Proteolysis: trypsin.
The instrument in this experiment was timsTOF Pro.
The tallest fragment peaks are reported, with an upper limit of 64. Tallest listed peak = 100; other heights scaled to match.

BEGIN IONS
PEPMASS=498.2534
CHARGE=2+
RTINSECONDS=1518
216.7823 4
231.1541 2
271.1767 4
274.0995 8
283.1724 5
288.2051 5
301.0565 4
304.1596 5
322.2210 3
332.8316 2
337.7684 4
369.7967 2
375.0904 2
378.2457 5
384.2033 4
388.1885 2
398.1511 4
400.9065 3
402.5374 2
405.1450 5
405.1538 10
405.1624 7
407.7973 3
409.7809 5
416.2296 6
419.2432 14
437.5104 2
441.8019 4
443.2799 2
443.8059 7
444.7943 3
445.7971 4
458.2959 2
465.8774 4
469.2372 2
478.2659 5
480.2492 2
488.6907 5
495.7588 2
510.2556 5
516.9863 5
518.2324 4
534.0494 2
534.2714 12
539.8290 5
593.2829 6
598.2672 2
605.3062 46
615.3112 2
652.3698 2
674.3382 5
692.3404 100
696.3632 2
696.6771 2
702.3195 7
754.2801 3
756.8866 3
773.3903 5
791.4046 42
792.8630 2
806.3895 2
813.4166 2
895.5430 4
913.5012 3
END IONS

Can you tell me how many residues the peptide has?
9 residues.

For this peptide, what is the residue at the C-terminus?
R, that is, arginine.

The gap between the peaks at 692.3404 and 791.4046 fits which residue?
Measured gap 99.0642 versus residue mass 99.0684: a match to valine (V).

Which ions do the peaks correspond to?
288.2051: y2, 419.2432: y3, 534.2714: y4, 605.3062: y5, 692.3404: y6, 791.4046: y7, 304.1596: b3, 271.1767: y2-NH3, 674.3382: y6-H2O, 773.3903: y7-H2O, 405.1450: internal-SADM

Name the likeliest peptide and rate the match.
  GFVSADMIR (prob. 99%)

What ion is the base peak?
That's y6 at m/z 692.3404, in other words the last 6 residues (SADMIR), charge 1+.

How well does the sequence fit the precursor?
The mass error is +1.7 ppm, as the calculated m/z is 498.2526.